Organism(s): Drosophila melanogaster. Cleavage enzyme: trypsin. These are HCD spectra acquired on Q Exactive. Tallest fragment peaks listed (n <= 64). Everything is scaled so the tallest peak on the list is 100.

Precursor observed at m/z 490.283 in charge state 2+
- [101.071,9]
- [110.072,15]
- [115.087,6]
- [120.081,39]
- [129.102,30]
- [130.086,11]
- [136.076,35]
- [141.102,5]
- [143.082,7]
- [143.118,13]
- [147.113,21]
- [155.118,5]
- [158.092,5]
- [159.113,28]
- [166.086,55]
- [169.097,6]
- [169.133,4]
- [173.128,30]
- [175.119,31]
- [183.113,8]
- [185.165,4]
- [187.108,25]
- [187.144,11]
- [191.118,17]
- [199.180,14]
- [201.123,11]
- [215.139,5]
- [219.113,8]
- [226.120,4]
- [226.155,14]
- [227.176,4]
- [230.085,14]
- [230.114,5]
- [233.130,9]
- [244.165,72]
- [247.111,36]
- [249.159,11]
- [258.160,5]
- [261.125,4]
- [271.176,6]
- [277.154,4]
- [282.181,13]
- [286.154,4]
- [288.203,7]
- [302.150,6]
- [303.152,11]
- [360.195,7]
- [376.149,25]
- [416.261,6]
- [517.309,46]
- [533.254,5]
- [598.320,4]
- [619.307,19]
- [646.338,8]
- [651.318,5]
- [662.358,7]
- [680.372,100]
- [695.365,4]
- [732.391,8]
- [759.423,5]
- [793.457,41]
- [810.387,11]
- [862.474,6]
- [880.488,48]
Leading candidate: VSIYTQLR (high, 99%)
Mods: none; Chemical formula: C44H74N12O13; Intensity explained: 40%; Bond coverage: 7 of 7; Residues the ladder does not order: none
Marked peaks:
101.071 Imm-Q
136.076 Imm-Y
158.092 y1-17
159.113 a2
169.097 b2-18
175.119 y1
187.108 b2
271.176 y2-17
282.181 b3-18
288.203 y2
416.261 y3
517.309 y4
662.358 y5-18
680.372 y5
793.457 y6
862.474 y7-18
880.488 y7